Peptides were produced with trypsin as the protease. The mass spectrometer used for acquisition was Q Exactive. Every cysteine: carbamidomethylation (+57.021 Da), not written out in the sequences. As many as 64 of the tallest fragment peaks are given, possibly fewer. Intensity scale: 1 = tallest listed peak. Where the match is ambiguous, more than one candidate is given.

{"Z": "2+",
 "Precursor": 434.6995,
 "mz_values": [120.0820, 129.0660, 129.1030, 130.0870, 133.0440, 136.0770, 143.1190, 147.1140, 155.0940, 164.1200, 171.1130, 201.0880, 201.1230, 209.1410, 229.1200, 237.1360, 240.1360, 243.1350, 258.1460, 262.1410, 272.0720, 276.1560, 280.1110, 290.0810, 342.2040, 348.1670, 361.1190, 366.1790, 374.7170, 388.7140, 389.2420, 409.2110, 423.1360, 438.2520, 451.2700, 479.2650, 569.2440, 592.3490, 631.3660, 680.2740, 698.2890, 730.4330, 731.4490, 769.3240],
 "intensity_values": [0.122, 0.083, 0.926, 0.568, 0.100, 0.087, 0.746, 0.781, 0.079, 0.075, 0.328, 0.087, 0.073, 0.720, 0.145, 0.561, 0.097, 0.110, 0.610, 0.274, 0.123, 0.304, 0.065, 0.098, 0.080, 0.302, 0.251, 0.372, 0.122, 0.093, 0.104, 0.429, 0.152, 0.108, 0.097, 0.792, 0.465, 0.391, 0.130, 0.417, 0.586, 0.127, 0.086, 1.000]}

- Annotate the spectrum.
  y1 +K 147.11, y2 +D 262.14, y3 +F 409.21, y4 +C 569.24, y5 +E 698.29, y6 +A 769.32, b2 +VA 171.11, y1-H2O 129.10, y1-NH3 130.09, y5-H2O 680.27, a2 143.12, int AE 201.09, int EC-H2O 272.07, int EC 290.08, int AEC 361.12, int CFD 423.14, immonium F 120.08, immonium C(cam) 133.04

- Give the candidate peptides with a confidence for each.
  #1 VAECFDK | firm, 99%

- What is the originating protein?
  4-hydroxy-3-methylbut-2-en-1-yl diphosphate synthase (ferredoxin), chloroplastic (ISPG, F4K0E8), residues 177 to 183; the same sequence is also encoded elsewhere (other genes: 2).

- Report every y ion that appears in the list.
  y1, y2, y3, y4, y5 and y6.

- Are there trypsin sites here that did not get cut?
  Missed sites: 0.